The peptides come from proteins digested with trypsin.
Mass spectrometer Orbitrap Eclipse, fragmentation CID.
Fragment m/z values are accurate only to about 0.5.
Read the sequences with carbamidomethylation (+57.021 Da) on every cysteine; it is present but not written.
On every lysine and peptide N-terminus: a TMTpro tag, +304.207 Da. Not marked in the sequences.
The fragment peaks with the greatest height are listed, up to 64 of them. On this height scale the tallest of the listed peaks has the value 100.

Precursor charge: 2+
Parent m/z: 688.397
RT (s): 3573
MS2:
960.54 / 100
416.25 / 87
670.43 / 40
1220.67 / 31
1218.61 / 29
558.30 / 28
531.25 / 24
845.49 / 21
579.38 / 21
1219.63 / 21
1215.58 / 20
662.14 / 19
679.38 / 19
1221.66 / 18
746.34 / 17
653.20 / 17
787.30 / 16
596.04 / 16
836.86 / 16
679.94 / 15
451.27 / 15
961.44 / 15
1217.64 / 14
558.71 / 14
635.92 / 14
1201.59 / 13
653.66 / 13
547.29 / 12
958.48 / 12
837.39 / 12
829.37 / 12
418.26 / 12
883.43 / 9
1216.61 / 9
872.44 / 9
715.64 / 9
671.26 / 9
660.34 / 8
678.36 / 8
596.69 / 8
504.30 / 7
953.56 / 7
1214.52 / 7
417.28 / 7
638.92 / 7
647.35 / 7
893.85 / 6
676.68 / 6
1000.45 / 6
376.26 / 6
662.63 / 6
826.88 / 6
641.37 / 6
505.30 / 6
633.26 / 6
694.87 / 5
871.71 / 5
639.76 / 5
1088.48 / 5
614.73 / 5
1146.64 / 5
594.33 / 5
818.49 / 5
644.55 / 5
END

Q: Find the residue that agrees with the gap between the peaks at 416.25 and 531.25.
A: It works out to 115.00, which fits aspartate (D) (residue mass 115.03).

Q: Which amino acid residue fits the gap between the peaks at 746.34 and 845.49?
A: The gap equals 99.15 and corresponds to valine (V), which has a residue mass of 99.07.

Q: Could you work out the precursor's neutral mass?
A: 1374.779 Da = 2 × (m/z − 1.00728).

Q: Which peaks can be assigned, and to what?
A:
416.25,y_4
531.25,y_5 +D
829.37,y_8 +QAV
958.48,y_9 +E
418.26,b_1 +L
547.29,b_2 +E
746.34,b_4 +QA
845.49,b_5 +V
960.54,b_6 +D
1088.48,b_8 +GA
1201.59,b_9 +L
1000.45,b_7-NH3
647.35,a_3
679.38,precursor-H2O^2
417.28,y_4+i
961.44,b_6+i

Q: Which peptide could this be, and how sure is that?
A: LEQAVDGALR, 99%

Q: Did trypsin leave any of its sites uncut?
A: It has none.

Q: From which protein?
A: Phenylalanine--tRNA ligase beta subunit (pheT, A0A291Q3X9), residues 728 to 737.

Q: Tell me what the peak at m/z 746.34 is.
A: For m/z 746.34, the assignment is b_4: the first 4 residues (LEQA), charge 1+.